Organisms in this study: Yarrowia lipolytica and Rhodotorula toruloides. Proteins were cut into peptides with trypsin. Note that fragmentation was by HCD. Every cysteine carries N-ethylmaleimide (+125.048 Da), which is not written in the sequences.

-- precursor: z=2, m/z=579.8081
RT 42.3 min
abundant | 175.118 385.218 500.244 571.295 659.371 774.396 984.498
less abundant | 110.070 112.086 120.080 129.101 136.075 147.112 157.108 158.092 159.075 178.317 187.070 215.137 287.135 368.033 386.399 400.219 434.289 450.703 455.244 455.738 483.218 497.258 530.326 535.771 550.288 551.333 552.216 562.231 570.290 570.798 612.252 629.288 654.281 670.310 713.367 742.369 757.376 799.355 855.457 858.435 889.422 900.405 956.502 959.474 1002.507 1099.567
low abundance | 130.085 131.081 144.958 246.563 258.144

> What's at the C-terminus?
Arginine (R)

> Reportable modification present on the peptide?
Modifications to report: none.

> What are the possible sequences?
{"RIDDELLER": 0.99}

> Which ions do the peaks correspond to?
112.086: immonium R-NH3; 157.108: y1-H2O; 158.092: y1-NH3; 175.118: y1; 287.135: y2-NH3; 385.218: b3; 400.219: y3-NH3; 483.218: b4-NH3; 500.244: b4; 530.326: y4; 570.798: parent-H2O^2; 571.295: parent-NH3^2; 629.288: b5; 659.371: y5; 742.369: b6; 757.376: y6-NH3; 774.396: y6; 855.457: b7; 889.422: y7; 956.502: a8; 984.498: b8; 1002.507: y8

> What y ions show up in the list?
y1, y4, y5, y6, y7 and y8.

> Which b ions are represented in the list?
b3, b4, b5, b6, b7 and b8.

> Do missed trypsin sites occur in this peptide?
1, namely after R1.

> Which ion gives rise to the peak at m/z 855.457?
The ion at m/z 855.457 is b7, corresponding to the first 7 residues (RIDDELL), charge 1+.